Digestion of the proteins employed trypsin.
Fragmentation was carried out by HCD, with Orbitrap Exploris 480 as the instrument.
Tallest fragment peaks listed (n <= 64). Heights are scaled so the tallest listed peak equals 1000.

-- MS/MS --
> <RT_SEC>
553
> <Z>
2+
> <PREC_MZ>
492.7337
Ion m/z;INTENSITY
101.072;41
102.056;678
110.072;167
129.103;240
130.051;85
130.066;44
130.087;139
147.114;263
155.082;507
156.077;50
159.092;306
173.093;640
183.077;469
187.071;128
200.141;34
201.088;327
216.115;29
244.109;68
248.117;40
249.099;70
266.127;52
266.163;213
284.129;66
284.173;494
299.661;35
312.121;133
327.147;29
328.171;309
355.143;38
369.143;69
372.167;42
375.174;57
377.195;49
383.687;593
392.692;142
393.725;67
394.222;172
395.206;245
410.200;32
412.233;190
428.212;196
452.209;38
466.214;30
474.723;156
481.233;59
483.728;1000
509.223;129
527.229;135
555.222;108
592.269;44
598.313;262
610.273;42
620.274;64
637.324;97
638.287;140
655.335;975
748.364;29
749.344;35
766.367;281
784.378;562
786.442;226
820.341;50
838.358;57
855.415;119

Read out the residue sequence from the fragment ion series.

Precursor (2+) at m/z 492.7337: neutral mass 983.453 Da.

y series | from C-terminus | start H2O + H+ (19.018):
y1 147.114: +128.096 = K
y2 284.173: +137.059 = H
y3 412.233: +128.060 = Q
y4 598.313: +186.080 = W
y5 655.335: +57.022 = G
y6 784.378: +129.043 = E
y7 855.415: +71.037 = A
From: last y ion; to: whole peptide (MH+); difference: 129.05 = E

b ladder as read from the N-terminus, with a proton (1.007) as the base:
b2 201.088: +200.081 = a mass that would fit A + E, or C + P
b 838.358: +637.270 = a stretch that the mass alone does not identify
What is left from the last b ion to MH+ less water: 128.09 = K

This spectrum was matched to EAEGWQHK, which has a computed mass of 983.446 Da.

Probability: 99%
Labelled peaks:
101.072	imm Q
102.056	a1
110.072	imm H
129.103	y1-18
130.087	y1-17
147.114	y1
159.092	imm W
173.093	a2
183.077	b2-18
187.071	int EG
201.088	b2
216.115	int GW-28
244.109	int GW
266.127	int QH
266.163	y2-18
284.173	y2
299.661	y4^2
312.121	b3-18
328.171	y5^2
369.143	b4-18
372.167	int GWQ
383.687	y6-18^2
392.692	y6^2
394.222	y3-18
395.206	y3-17
412.233	y3
428.212	y7^2
452.209	int WQH
483.728	prec-18^2
555.222	b5-18
598.313	y4
655.335	y5
766.367	y6-18
784.378	y6
820.341	b7-18
838.358	b7
855.415	y7